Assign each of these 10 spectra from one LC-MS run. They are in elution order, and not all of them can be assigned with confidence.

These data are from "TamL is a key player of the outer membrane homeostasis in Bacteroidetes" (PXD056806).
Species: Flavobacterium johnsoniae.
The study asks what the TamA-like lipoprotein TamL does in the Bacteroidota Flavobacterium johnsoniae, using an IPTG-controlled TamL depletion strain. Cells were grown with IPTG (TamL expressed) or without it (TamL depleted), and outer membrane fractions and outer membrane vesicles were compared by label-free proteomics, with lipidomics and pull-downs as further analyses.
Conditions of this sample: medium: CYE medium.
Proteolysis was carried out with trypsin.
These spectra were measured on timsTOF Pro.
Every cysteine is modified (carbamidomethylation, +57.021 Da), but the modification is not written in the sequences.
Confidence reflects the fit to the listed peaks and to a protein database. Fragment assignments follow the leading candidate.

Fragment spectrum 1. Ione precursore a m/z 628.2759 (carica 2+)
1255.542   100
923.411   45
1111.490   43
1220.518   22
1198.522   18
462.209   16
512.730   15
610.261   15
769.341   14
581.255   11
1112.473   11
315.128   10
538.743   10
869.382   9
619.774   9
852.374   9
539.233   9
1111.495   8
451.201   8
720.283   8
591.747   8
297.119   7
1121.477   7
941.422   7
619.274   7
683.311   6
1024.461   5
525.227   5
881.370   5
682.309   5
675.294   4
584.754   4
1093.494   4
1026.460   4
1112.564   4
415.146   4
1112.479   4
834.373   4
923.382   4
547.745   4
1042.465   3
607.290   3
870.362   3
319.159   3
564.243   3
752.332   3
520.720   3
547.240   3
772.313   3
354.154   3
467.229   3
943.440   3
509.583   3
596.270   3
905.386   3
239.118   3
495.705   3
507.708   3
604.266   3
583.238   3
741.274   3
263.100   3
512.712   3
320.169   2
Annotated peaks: 1255.542 [parent]; 923.411 [y9]; 1111.490 [y11]; 1198.522 [y12]; 462.209 [y9++]; 512.730 [y10++]; 769.341 [y7]; 581.255 [y5]; 315.128 [b4-H2O]; 619.774 [parent-H2O++ isotope]; 852.374 [y8]; 619.274 [parent-H2O++]; 1024.461 [y10]; 682.309 [y6]; 675.294 [b8]; 547.745 [y11-H2O++ isotope]; 319.159 [y3]; 547.240 [y11-H2O++]; 772.313 [b9-H2O]; 263.100 [internal-DF]
Call: GSSTAT(-h2o)STDFDGK - probable
Modifications: dehydration on T6
Elemental formula: C51H78N14O23

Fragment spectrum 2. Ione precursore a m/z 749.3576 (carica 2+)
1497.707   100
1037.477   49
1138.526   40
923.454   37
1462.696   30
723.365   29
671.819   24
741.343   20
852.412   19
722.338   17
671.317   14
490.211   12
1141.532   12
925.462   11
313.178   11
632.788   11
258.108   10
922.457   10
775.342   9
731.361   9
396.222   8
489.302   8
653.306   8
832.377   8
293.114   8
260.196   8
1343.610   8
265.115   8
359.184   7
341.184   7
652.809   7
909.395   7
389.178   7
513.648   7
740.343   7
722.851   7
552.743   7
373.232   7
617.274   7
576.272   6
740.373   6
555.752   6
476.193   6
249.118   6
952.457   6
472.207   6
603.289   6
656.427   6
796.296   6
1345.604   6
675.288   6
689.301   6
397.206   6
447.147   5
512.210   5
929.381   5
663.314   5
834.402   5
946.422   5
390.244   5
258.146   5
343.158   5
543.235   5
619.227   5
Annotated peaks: 1497.707 [parent]; 923.454 [y8]; 723.365 [y6]; 852.412 [y7]; 671.317 [y12++]; 258.108 [internal-AQ(deam)G]; 775.342 [b8]; 832.377 [b9]; 260.196 [y2]; 341.184 [b4-H2O]; 740.343 [parent-H2O++]; 929.381 [b10-NH3]; 834.402 [y7-H2O]; 946.422 [b10]; 258.146 [b3]
Call: VGTTTDAQ(deam)GNYEIK - secure
Modifications: deamidation on Q8
Elemental formula: C63H100N16O26
Taxon: Flavobacterium johnsoniae

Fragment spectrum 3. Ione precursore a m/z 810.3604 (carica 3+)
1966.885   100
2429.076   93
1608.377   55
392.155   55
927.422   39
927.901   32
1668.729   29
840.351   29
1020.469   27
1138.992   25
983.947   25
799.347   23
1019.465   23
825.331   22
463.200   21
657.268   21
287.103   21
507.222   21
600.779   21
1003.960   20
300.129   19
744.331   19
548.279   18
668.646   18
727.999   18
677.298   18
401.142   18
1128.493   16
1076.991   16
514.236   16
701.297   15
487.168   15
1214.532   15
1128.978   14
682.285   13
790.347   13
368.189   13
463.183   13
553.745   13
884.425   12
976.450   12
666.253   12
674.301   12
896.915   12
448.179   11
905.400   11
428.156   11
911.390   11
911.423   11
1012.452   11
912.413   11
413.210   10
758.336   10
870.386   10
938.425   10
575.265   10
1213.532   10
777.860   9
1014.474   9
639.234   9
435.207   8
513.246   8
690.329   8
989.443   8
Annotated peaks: 1966.885 [y17]; 2429.076 [parent]; 392.155 [b3]; 927.422 [y16++]; 1668.729 [y14]; 840.351 [y6]; 983.947 [y17++]; 1019.465 [y18++]; 463.200 [b4]; 300.129 [internal-NNA]; 744.331 [b7-NH3]; 677.298 [y5]; 514.236 [y4]; 911.390 [y7]; 1012.452 [y8]; 870.386 [y15++]; 690.329 [b6]; 989.443 [b9]
Call: YNNAINANNN(deam)LEATAYYSHDR - favoured; YNNAINANN(deam)NLEATAYYSHDR - outside chance; YNNAINAN(deam)NNLEATAYYSHDR - outside chance
These differ only in where the modification sits.
Taxon: Flavobacterium johnsoniae

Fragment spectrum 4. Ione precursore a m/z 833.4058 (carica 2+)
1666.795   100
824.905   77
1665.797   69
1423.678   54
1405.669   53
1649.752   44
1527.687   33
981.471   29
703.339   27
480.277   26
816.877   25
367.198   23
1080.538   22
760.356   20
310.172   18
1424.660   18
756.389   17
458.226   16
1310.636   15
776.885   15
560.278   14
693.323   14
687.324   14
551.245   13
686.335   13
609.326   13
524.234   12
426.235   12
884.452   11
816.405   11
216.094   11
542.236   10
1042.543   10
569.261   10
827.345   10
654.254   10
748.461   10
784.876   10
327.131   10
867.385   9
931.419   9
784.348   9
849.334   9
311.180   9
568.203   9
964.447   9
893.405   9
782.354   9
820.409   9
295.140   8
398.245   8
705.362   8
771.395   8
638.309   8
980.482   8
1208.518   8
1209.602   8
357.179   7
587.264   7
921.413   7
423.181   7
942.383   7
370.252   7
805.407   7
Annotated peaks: none made
Call: no reliable match

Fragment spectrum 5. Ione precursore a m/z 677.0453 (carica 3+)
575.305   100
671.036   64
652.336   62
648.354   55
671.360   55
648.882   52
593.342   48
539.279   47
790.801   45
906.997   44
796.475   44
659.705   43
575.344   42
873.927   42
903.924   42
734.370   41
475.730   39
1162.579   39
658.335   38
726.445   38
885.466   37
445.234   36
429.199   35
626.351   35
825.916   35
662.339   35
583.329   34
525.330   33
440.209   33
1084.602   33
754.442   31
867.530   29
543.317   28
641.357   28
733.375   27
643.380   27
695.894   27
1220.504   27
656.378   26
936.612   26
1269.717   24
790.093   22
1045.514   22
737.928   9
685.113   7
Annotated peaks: 575.305 [y5]; 671.036 [parent-H2O+++]; 671.360 [parent-NH3+++]; 648.882 [b13++]; 906.997 [y18-NH3++]; 1162.579 [y11]; 429.199 [internal-PTTE]; 662.339 [y6]; 583.329 [b12-H2O++]; 754.442 [b8]; 867.530 [b9]; 641.357 [b7]; 733.375 [y7]
Call: AKGGQ(deam)VVLLTNTLASPTTEK - favoured

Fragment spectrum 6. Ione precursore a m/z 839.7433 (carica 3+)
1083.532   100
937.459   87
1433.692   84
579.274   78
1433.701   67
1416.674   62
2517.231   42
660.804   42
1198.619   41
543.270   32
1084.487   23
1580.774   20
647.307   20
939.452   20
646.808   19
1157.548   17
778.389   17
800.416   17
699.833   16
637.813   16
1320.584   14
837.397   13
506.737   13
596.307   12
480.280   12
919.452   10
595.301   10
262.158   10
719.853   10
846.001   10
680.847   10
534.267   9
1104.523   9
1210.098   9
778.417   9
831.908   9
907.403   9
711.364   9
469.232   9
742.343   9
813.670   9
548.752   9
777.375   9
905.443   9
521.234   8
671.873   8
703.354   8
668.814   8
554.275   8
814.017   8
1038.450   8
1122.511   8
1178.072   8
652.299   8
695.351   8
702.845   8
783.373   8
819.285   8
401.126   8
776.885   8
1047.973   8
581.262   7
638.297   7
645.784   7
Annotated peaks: 937.459 [y8]; 1433.692 [b12]; 579.274 [b10++]; 1416.674 [b12-NH3]; 660.804 [b11++]; 1580.774 [b13]; 1157.548 [b10]; 800.416 [b7]; 1320.584 [b11]; 480.280 [y4]; 919.452 [y8-H2O]; 595.301 [y5]; 680.847 [y11++]; 1104.523 [b19++]; 831.908 [b14-NH3++]; 469.232 [y8++]; 1038.450 [y17++]; 652.299 [b11-NH3++]; 783.373 [b7-NH3]; 1047.973 [b18++]
Call: VTIKDDQNNEYLFVENN(deam)GIYK - probable
Modifications: deamidation on N17
Elemental formula: C112H169N27O39
Taxon: Flavobacterium johnsoniae

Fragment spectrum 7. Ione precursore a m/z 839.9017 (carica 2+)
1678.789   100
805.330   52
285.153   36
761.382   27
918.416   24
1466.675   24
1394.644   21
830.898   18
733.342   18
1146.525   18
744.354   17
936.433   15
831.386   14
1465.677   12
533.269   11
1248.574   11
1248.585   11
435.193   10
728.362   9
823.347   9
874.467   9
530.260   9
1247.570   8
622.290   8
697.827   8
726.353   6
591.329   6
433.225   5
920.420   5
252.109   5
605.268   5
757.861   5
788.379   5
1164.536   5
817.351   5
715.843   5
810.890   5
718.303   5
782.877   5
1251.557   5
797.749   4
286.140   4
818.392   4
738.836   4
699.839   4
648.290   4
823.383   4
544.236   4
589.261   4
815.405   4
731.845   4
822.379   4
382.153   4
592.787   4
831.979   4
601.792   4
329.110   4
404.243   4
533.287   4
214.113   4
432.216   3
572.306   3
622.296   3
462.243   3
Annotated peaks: 1678.789 [parent]; 805.330 [y8]; 285.153 [b3]; 761.382 [b7]; 918.416 [y9]; 1394.644 [y13]; 830.898 [parent-H2O++]; 733.342 [y14++]; 1146.525 [y11]; 744.354 [b7-NH3]; 831.386 [parent-NH3++]; 1465.677 [y14]; 533.269 [b5]; 1248.574 [y12 isotope]; 874.467 [b8]; 1247.570 [y12]; 697.827 [y13++]; 718.303 [y7]; 782.877 [y15++]; 648.290 [b6]; 329.110 [internal-SDGS(-h2o)]
Call: NVAFTDILSDGS(-h2o)SENK - outside chance; NVAFTDILSDGSS(-h2o)ENK - outside chance; NVAFTDILSD(-h2o)GSSENK - outside chance; NVAFTDILSDGSSE(-h2o)NK - outside chance
These differ only in where the modification sits.

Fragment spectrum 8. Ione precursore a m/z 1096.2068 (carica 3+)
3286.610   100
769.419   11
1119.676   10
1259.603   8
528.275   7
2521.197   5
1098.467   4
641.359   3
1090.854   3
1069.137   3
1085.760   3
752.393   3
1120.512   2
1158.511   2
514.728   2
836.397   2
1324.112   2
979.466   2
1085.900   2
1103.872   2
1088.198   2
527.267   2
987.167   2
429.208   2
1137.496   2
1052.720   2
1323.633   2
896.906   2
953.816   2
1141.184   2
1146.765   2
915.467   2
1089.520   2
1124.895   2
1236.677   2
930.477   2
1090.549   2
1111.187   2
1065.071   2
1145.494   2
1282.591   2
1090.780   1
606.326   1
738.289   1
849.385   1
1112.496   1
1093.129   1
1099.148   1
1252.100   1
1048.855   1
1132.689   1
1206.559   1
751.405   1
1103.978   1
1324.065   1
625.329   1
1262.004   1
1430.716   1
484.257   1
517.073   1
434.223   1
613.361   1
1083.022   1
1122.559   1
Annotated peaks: 3286.610 [parent]; 769.419 [b8]; 1259.603 [y24++]; 528.275 [b6]; 641.359 [b7]; 752.393 [b8-NH3]; 429.208 [b5]; 1323.633 [y25++]; 751.405 [b8-H2O]; 434.223 [y4]; 613.361 [a7]; 1083.022 [y20++]
Call: SANGVVLQPNAAPGDIIYVNTN(deam)GDDKIDATDK - uncertain; SANGVVLQPNAAPGDIIYVN(deam)TNGDDKIDATDK - outside chance
These differ only in where the modification sits.

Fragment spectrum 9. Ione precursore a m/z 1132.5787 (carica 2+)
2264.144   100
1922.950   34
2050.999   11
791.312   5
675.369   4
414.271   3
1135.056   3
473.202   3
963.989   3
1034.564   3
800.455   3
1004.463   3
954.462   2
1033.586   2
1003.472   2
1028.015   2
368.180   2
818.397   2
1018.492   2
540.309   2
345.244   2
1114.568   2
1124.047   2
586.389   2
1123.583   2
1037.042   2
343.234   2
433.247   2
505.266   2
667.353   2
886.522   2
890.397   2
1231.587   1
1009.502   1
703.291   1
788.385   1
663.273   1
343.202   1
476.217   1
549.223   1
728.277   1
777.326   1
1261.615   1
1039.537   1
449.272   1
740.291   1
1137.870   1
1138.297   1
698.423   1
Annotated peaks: 2264.144 [parent]; 1922.950 [y18]; 414.271 [y4]; 1003.472 [b9]; 540.309 [b5]; 1123.583 [parent-H2O++]; 343.234 [y3]; 1231.587 [b11]; 476.217 [internal-PTYN]; 698.423 [y7]
Call: VIEPTYNDAEVFSTNGLAPVK - probable
Modifications: none
Elemental formula: C102H158N24O34
Taxon: Flavobacterium johnsoniae

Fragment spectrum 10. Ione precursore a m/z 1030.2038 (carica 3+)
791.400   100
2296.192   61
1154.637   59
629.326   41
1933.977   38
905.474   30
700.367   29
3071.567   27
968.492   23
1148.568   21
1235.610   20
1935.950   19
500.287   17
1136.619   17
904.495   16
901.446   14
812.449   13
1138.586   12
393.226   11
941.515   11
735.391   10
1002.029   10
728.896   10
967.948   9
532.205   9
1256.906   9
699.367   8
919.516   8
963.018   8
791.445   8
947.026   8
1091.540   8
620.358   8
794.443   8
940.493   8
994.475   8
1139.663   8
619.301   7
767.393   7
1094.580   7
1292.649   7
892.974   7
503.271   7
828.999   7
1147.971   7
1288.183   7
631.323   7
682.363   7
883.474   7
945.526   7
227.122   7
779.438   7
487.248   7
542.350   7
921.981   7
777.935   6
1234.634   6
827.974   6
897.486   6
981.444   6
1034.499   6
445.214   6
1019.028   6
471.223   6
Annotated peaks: none made
Call: no confident match